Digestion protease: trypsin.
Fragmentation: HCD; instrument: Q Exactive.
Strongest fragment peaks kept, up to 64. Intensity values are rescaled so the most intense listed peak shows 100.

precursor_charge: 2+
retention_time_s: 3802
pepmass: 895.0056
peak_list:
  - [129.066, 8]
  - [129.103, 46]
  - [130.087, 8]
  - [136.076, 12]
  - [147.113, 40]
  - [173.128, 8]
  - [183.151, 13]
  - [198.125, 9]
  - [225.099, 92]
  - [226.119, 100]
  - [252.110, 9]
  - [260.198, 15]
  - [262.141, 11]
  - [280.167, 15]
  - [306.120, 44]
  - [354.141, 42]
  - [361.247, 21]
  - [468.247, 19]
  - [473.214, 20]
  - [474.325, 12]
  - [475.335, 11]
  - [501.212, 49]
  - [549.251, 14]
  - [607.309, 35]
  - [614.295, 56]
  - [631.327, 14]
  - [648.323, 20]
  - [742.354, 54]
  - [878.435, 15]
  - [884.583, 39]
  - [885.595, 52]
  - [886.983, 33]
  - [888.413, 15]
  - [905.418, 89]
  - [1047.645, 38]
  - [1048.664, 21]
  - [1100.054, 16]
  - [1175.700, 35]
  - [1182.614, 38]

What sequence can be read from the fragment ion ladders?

Neutral mass 1787.997 Da (precursor m/z 895.0056, 2+).

y ladder (C-terminus first), start = water + proton (19.018):
y1 147.113: +128.095 = K
y2 260.198: +113.085 = L/I
y3 361.247: +101.049 = T
y4 474.325: +113.078 = L/I
y? 884.583: +410.258 = an unread stretch
y? 1047.645: +163.062 = Y
y? 1175.700: +128.055 = Q
Remainder from the last y ion to MH+: 613.30 = an unread stretch

The b series is read from the N-terminus and starts from a proton (1.007):
b2 225.099: +224.092 = possibly H + S (order not shown)
b3 354.141: +129.042 = E
b4 501.212: +147.071 = F
b5 614.295: +113.083 = L/I
b6 742.354: +128.059 = Q
b7 905.418: +163.064 = Y

The steps fix (224.092 Da)EFLQY(410.258 Da)LTLK, where a mass stands for residues that they leave open. L is written for L/I.

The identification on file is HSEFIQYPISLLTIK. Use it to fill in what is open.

HS weighs 224.091, for the gap of 224.092.
PISL weighs 410.253, for the gap of 410.258.
Total: 1787.982 Da calculated, 1787.997 Da from the precursor.

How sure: 99%
Marked peaks:
mz,ion
147.113,y1
260.198,y2
361.247,y3
474.325,y4
884.583,y8
1047.645,y9
1175.700,y10
225.099,b2
354.141,b3
501.212,b4
614.295,b5
742.354,b6
905.418,b7
129.103,y1-H2O
130.087,y1-NH3
473.214,a4
136.076,imm(Y)